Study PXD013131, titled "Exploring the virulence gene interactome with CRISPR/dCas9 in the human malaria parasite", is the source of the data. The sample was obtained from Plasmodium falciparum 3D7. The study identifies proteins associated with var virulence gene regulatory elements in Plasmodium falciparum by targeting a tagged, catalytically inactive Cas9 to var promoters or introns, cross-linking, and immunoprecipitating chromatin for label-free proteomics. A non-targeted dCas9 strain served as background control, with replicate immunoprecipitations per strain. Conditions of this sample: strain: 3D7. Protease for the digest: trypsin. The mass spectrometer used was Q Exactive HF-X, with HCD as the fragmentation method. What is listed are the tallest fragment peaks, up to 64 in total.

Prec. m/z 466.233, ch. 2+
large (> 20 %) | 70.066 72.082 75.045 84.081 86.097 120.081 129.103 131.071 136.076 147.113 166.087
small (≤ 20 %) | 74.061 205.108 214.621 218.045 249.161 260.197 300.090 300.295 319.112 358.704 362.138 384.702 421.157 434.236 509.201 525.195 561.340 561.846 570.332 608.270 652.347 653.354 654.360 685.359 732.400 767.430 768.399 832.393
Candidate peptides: {"VM(ox)DYFIK": "99%"}
Modified residues: oxidation on M2; Molecular formula: C44H66N8O12S; Theoretical neutral mass: 930.4521 Da; Bonds covered: 6 of 6; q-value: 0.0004; Organism: Plasmodium falciparum; Precursor neutral mass: 930.451 Da
Peak identities: imm V (72.08); imm K-NH3 (84.08); imm L/I (86.10); imm F (120.08); y1-H2O (129.10); imm Y (136.08); y1 (147.11); y2 (260.20); b3 (362.14); p-CH4SO²⁺ (434.24); b4 (525.20); y4 (570.33); b5-CH4SO (608.27); y5 (685.36); y6-CH4SO (768.40); y6 (832.39)